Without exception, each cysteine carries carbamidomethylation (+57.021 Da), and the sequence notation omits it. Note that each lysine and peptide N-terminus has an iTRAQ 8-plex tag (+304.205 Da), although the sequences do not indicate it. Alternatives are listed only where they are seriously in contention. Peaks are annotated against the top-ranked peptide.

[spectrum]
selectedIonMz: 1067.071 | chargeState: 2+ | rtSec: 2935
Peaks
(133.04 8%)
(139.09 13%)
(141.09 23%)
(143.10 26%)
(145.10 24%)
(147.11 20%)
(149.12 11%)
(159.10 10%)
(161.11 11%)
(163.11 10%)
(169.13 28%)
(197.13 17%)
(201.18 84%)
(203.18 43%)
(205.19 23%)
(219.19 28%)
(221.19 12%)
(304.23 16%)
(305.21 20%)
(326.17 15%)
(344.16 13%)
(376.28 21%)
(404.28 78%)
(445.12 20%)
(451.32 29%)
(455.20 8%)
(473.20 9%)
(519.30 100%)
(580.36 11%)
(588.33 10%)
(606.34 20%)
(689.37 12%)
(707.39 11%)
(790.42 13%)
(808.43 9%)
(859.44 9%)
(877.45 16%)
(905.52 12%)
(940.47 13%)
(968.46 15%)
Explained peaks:
451.32 y1
580.36 y2
905.52 y5
404.28 b1
519.30 b2
606.34 b3
707.39 b4
808.43 b5
968.46 b6
588.33 b3-18
689.37 b4-18
790.42 b5-18
376.28 a1
940.47 a6
326.17 internal PVE
133.04 imm(C(cam))
305.21 cleaved tag
Top candidate: VDSTTCLFPVEEK
ID confidence: 0.99
Modifications: only the fixed ones
Elemental formula: C80[13C]14H153N21[15N]2O30S
Calculated monoisotopic mass: 2132.1285 Da
Matched intensity: 46%
Protein match: Glutamine--fructose-6-phosphate aminotransferase [isomerizing] 1 (Gfpt1, P82808)
Residues whose order the peaks leave open: L7-F8, P9-E11

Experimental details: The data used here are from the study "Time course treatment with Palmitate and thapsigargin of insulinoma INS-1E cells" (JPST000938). The analysed material came from Rattus rattus. Sample details: material: INS-1E insulinoma cells; strain: INS-1E. The proteins had been digested by trypsin. The fragmentation method was HCD, and the measurements were made on LTQ Orbitrap Velos.